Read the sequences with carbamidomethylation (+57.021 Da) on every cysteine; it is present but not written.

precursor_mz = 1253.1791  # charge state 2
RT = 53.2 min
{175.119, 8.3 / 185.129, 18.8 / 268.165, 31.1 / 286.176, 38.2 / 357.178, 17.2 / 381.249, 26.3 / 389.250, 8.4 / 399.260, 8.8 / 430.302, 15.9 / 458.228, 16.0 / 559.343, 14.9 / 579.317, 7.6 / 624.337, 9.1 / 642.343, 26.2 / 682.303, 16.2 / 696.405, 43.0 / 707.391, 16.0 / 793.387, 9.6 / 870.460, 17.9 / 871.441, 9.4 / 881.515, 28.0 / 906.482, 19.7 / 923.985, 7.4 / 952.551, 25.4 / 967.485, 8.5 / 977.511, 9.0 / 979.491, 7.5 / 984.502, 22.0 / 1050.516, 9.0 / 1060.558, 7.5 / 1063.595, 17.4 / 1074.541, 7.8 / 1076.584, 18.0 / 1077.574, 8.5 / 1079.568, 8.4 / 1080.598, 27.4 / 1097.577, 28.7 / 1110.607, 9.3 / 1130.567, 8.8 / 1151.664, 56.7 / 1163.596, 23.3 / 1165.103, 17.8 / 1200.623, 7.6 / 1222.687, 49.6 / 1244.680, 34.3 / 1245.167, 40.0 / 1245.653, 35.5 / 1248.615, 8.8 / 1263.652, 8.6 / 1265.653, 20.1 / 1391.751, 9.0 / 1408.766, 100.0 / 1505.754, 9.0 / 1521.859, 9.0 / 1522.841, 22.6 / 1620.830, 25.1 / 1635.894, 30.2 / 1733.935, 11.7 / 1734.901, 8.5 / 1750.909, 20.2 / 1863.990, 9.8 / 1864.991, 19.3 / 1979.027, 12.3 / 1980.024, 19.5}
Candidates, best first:
* ALTLQDLDNIWAAQAGKHEAIVK, firm, 99%
Calculated mass: 2504.3387 Da | Precursor error: +2.0 ppm | Matched intensity: 67% | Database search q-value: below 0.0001 | Order not shown by the fragments: A1-L2, G16-K17, A20-K23
Identified fragments:
b2	185.129
b3-H2O	268.165
b3	286.176
int. LQD	357.178
b4-H2O	381.249
b4	399.260
y4	430.302
y5	559.343
b6-H2O	624.337
b6	642.343
y6	696.405
b8	870.460
y8	881.515
y17-NH3++	923.985
y9	952.551
b9-NH3	967.485
b9	984.502
y10-NH3	1063.595
b10-H2O	1079.568
y10	1080.598
b10	1097.577
y20++	1110.607
y11	1151.664
y12	1222.687
parent-NH3++	1244.680
b11-H2O	1265.653
y13-NH3	1391.751
y13	1408.766
y14	1521.859
y15	1635.894
y16	1750.909
y17	1863.990
y17 M+1	1864.991
y18	1979.027
y18 M+1	1980.024

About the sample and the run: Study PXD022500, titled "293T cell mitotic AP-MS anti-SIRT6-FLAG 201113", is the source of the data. Origin (species): Homo sapiens. Sample details: strain: HEK293T; material: cells; treatment: paclitaxel (mitotic arrest); time: mitosis; medium: DMEM with 10% fetal bovine serum; extract: anti-FLAG immunoprecipitation, in-gel digest. Proteins were digested with trypsin. Spectra from Q Exactive HF, fragmentation method HCD.